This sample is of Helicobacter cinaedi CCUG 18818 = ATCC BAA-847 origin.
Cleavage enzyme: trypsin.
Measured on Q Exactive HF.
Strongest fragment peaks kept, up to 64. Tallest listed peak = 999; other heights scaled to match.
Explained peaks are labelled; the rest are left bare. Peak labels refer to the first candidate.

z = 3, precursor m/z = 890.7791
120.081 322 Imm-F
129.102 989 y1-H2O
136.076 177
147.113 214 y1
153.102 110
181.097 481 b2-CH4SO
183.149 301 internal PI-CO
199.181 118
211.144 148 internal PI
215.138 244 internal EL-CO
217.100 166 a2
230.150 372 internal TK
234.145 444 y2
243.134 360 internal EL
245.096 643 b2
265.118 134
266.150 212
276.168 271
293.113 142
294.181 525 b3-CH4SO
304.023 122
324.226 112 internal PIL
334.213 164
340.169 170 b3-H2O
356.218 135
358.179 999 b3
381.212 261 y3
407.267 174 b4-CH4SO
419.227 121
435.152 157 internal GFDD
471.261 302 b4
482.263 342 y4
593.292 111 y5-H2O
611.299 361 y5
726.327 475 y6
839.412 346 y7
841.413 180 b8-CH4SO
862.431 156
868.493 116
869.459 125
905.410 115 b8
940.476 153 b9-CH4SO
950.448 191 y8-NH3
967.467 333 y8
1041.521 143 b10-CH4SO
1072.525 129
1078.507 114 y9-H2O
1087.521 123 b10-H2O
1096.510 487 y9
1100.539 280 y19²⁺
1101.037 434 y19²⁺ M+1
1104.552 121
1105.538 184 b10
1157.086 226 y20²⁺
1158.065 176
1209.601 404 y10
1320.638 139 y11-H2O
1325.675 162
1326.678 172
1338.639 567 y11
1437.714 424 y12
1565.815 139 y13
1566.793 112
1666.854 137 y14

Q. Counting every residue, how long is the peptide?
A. The peptide is 23 residues long.

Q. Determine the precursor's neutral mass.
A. 2669.315 Da; that is (m/z − 1.00728) times 3.

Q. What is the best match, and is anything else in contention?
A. M(ox)PILGFDDVTKVELEQIDETFSK
P(correct): 0.99

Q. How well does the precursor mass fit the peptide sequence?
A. The calculated m/z equals 890.7788; accordingly, the error equals +0.3 ppm.